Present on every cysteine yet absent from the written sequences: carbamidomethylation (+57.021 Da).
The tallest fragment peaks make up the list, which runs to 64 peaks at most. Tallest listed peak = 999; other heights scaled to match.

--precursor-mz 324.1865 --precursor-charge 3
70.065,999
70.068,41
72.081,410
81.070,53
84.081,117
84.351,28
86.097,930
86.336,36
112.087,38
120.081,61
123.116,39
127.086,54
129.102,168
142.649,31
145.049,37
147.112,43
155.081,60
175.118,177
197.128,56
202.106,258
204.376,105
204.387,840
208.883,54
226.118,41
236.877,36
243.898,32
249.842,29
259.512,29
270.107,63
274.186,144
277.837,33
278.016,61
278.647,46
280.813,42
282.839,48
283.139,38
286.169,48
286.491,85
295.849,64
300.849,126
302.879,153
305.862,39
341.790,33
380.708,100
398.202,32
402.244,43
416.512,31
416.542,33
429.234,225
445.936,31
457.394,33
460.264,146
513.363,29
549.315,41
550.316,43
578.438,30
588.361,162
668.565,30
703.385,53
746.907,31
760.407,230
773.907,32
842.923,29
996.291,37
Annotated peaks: 175.118: y1, 274.186: y2, 460.264: y3, 588.361: y4, 703.385: y5, 760.407: y6, 380.708: y6^2, 429.234: y7^2, 286.491: y7^3, 286.169: y4-NH3^2, 127.086: int(PG-CO), 155.081: int(PG), 270.107: int(PGD), 398.202: int(PGDK), 70.065: Imm-P, 72.081: Imm-V, 84.081: Imm-K-NH3, 86.097: Imm-L/I, 112.087: Imm-R-NH3
ID: LPGDKWVR
Estimated confidence: 99%
Modified residues: none
Monoisotopic mass: 969.5396 Da
Mass error: -2.0 ppm
Explained intensity: 56%
Bonds covered: 7 of 7
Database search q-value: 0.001
Source protein: Titin (Ttn, A2ASS6)
Protein's organism: Mus musculus

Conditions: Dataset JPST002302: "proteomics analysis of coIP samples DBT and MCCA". Derived from Mus musculus. Sample conditions: treatment: anti-DBT antibody pull-down. Cleavage enzyme: trypsin. The spectra come from Q Exactive, and fragmentation was by HCD.